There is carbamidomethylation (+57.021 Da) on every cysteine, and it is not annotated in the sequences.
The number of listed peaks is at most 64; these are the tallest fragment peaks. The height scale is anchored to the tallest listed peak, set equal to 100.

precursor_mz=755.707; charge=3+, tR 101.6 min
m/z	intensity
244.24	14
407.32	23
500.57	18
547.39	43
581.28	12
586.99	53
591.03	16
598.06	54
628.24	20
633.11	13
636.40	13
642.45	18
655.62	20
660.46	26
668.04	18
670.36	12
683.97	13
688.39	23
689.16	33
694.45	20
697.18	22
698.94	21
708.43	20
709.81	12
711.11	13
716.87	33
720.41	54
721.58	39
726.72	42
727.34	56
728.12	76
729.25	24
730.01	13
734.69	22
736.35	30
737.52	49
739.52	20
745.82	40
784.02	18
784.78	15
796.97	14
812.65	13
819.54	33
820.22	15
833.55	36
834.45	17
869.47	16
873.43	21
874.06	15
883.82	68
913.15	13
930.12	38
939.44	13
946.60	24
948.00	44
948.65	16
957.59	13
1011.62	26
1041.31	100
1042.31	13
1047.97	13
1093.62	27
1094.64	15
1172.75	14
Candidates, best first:
  SPWEQAIGSDPELLEALYPK + a sodium ion in place of a proton (+21.982 Da) (site open) [fairly high, 90%]
Protein match: Myozenin-2 (Myoz2, Q9JJW5) | Protein's organism: Mus musculus | Precursor neutral mass: 2264.099 Da
Peak identities: [(244.24, "y2 +PK"), (407.32, "y3 +Y"), (720.41, "y6 +EAL"), (833.55, "y7 +L"), (946.60, "y8 +L"), (1172.75, "y10 +PE"), (586.99, "y10(2+)"), (655.62, "y11(2+) +D[+21.9819]"), (698.94, "y12(2+) +S"), (727.34, "y13(2+) +G"), (784.02, "y14(2+) +I"), (819.54, "y15(2+) +A"), (883.82, "y16(2+) +Q"), (948.00, "y17(2+) +E"), (1041.31, "y18(2+) +W"), (628.24, "b5"), (869.47, "b8 +AIG"), (1093.62, "b10 +SD[+21.9819]"), (547.39, "b10(2+)"), (660.46, "b12(2+) +PE"), (716.87, "b13(2+) +L"), (873.43, "b16(2+) +LEA"), (930.12, "b17(2+) +L"), (1011.62, "b18(2+) +Y"), (834.45, "y7+i"), (1094.64, "b10+i")]

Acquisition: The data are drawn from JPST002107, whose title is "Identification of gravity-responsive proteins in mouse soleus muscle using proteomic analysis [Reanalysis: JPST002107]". Sampled organism(s): Mus musculus. Conditions of this sample: strain: C57BL/6J; material: soleus muscle; treatment: hypergravity. Enzymatic digestion was performed using trypsin. Acquired on LTQ Orbitrap Elite. Expect fragment mass errors of up to 0.5 m/z.